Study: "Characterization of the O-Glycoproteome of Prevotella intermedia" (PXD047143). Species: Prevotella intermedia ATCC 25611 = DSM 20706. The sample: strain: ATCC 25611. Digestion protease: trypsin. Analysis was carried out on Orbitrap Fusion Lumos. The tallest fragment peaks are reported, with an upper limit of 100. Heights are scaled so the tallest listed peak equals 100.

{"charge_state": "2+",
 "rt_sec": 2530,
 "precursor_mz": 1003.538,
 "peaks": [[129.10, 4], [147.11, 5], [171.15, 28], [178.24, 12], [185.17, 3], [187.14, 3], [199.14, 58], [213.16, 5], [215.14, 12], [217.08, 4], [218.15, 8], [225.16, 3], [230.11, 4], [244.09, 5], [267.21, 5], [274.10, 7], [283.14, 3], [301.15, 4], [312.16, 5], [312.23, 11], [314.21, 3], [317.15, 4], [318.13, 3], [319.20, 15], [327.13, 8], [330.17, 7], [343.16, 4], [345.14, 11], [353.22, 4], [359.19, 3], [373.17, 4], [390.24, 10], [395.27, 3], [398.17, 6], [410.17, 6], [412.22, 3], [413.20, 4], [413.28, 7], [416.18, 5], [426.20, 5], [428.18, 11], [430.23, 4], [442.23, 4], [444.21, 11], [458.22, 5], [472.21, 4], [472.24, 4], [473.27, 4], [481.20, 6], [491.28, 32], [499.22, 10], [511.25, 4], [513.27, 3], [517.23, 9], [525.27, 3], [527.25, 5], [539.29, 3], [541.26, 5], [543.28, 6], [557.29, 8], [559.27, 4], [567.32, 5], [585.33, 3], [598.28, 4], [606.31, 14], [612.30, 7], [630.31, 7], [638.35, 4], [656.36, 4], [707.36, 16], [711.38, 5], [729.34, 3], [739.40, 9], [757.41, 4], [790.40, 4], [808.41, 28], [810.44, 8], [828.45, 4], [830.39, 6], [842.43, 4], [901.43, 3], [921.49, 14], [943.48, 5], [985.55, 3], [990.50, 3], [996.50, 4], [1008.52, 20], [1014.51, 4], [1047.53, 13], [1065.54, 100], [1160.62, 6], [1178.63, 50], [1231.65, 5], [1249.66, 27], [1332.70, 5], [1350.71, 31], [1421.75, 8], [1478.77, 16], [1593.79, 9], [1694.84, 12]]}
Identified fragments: y1+ +K (147.11), y2+ +A (218.15), y3+ +T (319.20), y4+ +A (390.24), y5+ +T (491.28), y6+ +D (606.31), y7+ +T (707.36), y8+ +T (808.41), y9+ +L (921.49), y10+ +S (1008.52), y11+ +G (1065.54), y12+ +I (1178.63), y13+ +A (1249.66), y14+ +T (1350.71), y15+ +A (1421.75), y15++ (711.38), y16+ +G (1478.77), y17+ +N(deam) (1593.79), y18+ +T (1694.84), b2+ +VV (199.14), b3+ +I (312.23), b4+ +T (413.28), b6+ +N(deam)G (585.33), b7+ +A (656.36), b8+ +T (757.41), b9+ +A (828.45), y1-H2O+ (129.10), y5-H2O+ (473.27), y8-H2O+ (790.40), y10-H2O+ (990.50), y11-H2O+ (1047.53), y12-H2O+ (1160.62), y13-H2O+ (1231.65), y14-H2O+ (1332.70), b4-H2O+ (395.27), b6-H2O+ (567.32), b7-H2O+ (638.35), b8-H2O+ (739.40), b9-H2O+ (810.44), a2+ (171.15), int(VI-CO) (185.17), int(IT-CO) (187.14), int(VI) (213.16), int(IT) (215.14), int(TN(deam)) (217.08), int(GAT) (230.11), int(N(deam)GA) (244.09), int(TN(deam)G) (274.10), int(GATA) (301.15), int(ITN(deam)-H2O) (312.16), int(VIT) (314.21), int(TTD) (318.13), int(ITN(deam)) (330.17), int(TN(deam)GA) (345.14), int(GSLT) (359.19)
Top hit: VVITN(deam)GATAIGSLTTDTATAK (prob. 99%)
Monoisotopic mass: 2005.0579 Da | Share of listed intensity explained: 75% | Backbone bonds with an ion: 19 of 20 | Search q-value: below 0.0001 | Measured neutral mass: 2005.061 Da | Stretches of unproven order: none